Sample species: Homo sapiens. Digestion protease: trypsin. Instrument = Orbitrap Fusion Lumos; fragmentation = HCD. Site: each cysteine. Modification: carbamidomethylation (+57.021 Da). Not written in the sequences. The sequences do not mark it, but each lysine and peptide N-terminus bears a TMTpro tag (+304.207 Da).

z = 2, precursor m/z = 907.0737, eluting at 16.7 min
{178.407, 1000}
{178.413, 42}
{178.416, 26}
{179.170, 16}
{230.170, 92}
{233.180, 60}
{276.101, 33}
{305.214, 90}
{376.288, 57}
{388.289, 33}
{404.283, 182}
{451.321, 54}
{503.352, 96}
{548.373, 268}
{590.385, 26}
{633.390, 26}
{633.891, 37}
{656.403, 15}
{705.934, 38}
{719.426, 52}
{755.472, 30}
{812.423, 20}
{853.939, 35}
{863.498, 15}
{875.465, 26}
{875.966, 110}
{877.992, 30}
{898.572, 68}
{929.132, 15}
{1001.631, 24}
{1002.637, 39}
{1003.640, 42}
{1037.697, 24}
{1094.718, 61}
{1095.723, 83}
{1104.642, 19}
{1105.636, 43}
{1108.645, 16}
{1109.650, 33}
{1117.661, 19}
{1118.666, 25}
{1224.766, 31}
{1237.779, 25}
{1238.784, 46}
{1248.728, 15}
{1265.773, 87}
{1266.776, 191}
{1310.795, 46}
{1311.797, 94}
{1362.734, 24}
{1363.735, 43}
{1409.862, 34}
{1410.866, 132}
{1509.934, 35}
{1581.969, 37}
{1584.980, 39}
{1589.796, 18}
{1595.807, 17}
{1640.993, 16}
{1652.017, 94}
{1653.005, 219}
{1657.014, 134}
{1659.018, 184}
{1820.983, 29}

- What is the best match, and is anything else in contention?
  {"VVSEGGKPK": "99%"}

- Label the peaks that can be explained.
  y2 (548.373); b1 (404.283); b2 (503.352); cleaved tag (305.214); b7 (1265.773); y5 (1094.718); a1 (376.288); y1 (451.321); b4 (719.426); y7 (1310.795); b7^2+i (633.891); y8 (1409.862); b3 (590.385); b7^2 (633.390); a7 (1237.779); y4 (1037.697)